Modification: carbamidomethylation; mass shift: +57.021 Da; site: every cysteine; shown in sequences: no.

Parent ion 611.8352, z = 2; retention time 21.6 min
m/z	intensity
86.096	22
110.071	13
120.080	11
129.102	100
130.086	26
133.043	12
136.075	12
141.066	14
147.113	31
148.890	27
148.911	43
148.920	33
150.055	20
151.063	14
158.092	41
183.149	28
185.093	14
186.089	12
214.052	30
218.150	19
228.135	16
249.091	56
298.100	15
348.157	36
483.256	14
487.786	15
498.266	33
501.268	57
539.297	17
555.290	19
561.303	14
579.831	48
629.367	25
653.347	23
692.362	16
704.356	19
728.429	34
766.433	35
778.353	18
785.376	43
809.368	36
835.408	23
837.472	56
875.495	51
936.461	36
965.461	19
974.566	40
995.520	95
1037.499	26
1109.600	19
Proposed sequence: TM(ox)VFVKPDAAK
Match confidence: 90%
Could also be: INSAALNNHLR (prob. 5%)
Modifications: oxidation on M2
Mass error: +10.7 ppm
Explained intensity: 40%
Backbone bonds with an ion: 8 of 10
Ions assigned (best match):
- immonium F, 120.080
- y1-18, 129.102
- y1-17, 130.086
- y1, 147.113
- b2-64, 185.093
- y2, 218.150
- b2, 249.091
- b3, 348.157
- y5-18, 483.256
- y9^2+, 487.786
- y5, 501.268
- y10^2+, 561.303
- precursor-64^2+, 579.831
- y6, 629.367
- y7, 728.429
- y8, 875.495
- y9, 974.566

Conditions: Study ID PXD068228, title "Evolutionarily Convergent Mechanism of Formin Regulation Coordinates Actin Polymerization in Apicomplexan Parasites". Biological source: Toxoplasma gondii ME49. Recorded for this sample: strain: ME49; extract: in-gel tryptic digest. Digestion: trypsin. The instrument was Orbitrap Eclipse.